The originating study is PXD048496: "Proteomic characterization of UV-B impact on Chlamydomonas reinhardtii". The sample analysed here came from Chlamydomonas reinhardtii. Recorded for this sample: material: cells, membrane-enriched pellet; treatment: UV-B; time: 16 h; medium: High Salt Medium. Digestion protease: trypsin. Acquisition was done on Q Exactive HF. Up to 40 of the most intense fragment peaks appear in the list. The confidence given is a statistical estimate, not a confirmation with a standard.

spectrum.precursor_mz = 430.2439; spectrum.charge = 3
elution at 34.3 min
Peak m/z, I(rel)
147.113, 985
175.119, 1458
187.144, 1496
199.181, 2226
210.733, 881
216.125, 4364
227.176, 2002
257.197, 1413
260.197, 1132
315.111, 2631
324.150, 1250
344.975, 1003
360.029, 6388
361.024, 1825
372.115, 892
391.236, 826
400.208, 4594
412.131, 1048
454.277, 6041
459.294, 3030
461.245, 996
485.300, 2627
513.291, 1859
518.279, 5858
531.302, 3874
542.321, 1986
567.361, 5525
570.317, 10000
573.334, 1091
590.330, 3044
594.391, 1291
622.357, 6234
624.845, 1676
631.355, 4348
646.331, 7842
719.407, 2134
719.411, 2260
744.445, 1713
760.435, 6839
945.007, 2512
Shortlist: {"RWGLGPYAQIK": "confident"}
Mods: none
Error: +0.8 ppm
Explained intensity: 29%
Bond coverage: 7 of 10
Protein match: Uncharacterized protein (CHLRE_03g172950v5, A0A2K3DX78)
Location: 382-392
Stretches of unproven order: R1-G3, A8-Q9
Peak labels: y_1 = 147.11, y_2 = 260.20, b_3 = 400.21, y_4 = 459.29, a_4 = 485.30, b_4 = 513.29, a_5 = 542.32, b_5 = 570.32, y_5 = 622.36, y_6 = 719.41